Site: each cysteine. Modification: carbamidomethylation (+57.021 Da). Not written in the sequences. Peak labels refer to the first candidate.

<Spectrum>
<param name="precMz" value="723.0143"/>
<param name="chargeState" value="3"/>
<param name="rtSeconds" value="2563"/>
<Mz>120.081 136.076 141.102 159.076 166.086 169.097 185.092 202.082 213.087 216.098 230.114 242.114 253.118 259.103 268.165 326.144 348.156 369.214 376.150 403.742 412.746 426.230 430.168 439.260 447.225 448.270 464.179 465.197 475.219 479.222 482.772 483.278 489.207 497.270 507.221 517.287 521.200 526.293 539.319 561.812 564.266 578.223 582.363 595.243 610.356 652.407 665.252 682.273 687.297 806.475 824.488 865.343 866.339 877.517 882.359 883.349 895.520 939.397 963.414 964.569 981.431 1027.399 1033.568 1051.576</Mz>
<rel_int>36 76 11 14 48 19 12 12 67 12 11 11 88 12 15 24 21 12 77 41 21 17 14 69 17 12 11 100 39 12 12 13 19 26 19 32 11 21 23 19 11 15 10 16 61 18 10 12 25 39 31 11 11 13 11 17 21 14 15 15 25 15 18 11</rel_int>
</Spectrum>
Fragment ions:
- imm. F, 120.081
- a_2+, 141.102
- y_1+, 166.086
- b_2+, 169.097
- int(GSG), 202.082
- int(SAG), 216.098
- int(TGA), 230.114
- y_2+, 253.118
- int(GNS), 259.103
- b_3+, 268.165
- b_4+, 369.214
- b_5+, 426.230
- y_5-NH3+, 464.179
- b_6+, 497.270
- y_6-NH3+, 521.200
- int(PVTGAL), 539.319
- y_7-NH3+, 578.223
- a_7+, 582.363
- y_7+, 595.243
- b_7+, 610.356
- y_8-NH3+, 665.252
- y_8+, 682.273
- b_9-H2O+, 806.475
- b_9+, 824.488
- y_11-H2O+, 865.343
- y_11-NH3+, 866.339
- b_10-H2O+, 877.517
- y_11+, 883.349
- b_10+, 895.520
- y_13+, 1027.399
- b_12-H2O+, 1051.576
Best hit: APVTGALITASSAGSGGSSGGGGNSF 0.99
PTMs: none | Formula: C89H143N27O36 | Theoretical neutral mass: 2166.0189 Da | Matched intensity: 42% | Backbone bonds with an ion: 14 of 25 | Source protein: H2.0-like homeobox protein (HLX, Q14774) | Residues: 409-434 | Protein's organism: Homo sapiens | Observed mass: 2166.021 Da | Residues the ladder does not order: A1-P2, I8-T9, S11-A13, G14-S15, G16-S18, G20-N24

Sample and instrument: The sample was sourced from Homo sapiens. The experiment used HCD for fragmentation.